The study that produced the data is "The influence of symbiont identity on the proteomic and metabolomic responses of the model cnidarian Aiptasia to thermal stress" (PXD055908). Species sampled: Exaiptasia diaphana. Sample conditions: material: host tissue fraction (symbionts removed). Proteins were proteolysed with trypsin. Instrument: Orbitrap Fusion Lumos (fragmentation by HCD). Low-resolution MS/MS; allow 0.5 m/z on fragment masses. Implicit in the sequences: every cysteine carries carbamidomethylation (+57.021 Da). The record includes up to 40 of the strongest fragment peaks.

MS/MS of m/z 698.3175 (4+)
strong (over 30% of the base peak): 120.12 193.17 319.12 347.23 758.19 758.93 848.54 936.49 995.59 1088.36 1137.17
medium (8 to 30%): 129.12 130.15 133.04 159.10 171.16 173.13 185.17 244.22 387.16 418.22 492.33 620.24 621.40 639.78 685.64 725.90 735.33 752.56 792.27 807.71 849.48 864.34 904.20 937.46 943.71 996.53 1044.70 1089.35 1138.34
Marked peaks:
m/z 492.33: y4
m/z 735.33: y6
m/z 848.54: y7
m/z 995.59: y8
m/z 621.40: y10++
m/z 685.64: y11++
m/z 943.71: y16++
m/z 1044.70: y18++
m/z 1088.36: y19++
m/z 725.90: y19+++
m/z 758.19: y20+++
m/z 347.23: b2
m/z 418.22: b3
m/z 133.04: a1
m/z 319.12: a2
m/z 129.12: y1-H2O or y2-H2O++
m/z 120.12: Imm-F
m/z 159.10: Imm-W
m/z 849.48: y7 iso1
m/z 996.53: y8 iso1
Peptide matches:
  CWATPSSDSGDKEQFVFIDKGCQK	firm
Chemical formula: C120H180N32O41S2 | Monoisotopic mass: 2789.2425 Da | Intensity explained: 57% | Bond coverage: 12 of 23 | Source protein: ZP domain-containing protein (A0A913X4J0) | Location: 203-226 | Order not shown by the fragments: C1-W2, S7-D8, S9-E13, F15-V16, D19-K20, G21-K24